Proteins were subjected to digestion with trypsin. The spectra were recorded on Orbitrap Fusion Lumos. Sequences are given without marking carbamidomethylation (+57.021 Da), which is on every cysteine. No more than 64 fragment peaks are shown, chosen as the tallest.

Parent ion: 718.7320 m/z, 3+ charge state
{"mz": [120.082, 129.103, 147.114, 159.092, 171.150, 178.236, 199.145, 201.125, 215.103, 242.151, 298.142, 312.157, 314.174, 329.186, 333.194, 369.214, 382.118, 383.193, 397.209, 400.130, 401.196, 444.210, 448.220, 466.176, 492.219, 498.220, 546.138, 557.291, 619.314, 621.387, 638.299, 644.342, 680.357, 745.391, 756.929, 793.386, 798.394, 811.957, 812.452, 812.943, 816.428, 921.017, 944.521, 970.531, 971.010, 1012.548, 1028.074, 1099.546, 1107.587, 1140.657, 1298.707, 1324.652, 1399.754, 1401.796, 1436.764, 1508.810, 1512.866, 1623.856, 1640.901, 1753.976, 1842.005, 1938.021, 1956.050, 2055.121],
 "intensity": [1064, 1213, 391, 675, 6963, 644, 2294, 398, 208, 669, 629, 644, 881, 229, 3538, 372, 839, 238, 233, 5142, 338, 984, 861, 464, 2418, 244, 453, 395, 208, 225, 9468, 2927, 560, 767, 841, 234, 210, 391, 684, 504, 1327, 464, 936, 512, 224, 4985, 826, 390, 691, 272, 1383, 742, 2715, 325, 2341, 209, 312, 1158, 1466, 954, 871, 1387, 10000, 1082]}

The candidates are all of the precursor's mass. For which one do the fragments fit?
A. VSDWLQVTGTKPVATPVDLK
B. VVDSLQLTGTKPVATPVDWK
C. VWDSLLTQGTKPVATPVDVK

Option B, VVDSLQLTGTKPVATPVDWK.

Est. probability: 0.99
Marked peaks: 129.103 -> y1-H2O; 147.114 -> y1; 159.092 -> imm(W); 171.150 -> a2; 199.145 -> b2; 201.125 -> internal-SL; 215.103 -> internal-VD; 242.151 -> internal-LQ; 312.157 -> internal-PVD; 314.174 -> b3; 329.186 -> internal-SLQ; 333.194 -> y2; 369.214 -> internal-PVAT; 383.193 -> b4-H2O; 401.196 -> b4; 444.210 -> internal-DSLQ; 448.220 -> y3; 644.342 -> y5; 745.391 -> y6; 756.929 -> y14²⁺; 811.957 -> y15-H2O²⁺; 812.452 -> y15-NH3²⁺; 816.428 -> y7; 921.017 -> y17²⁺; 1012.548 -> y9; 1028.074 -> y19²⁺; 1140.657 -> y10; 1298.707 -> y12; 1399.754 -> y13; 1512.866 -> y14; 1623.856 -> y15-NH3; 1640.901 -> y15; 1753.976 -> y16; 1938.021 -> y18-H2O; 1956.050 -> y18; 2055.121 -> y19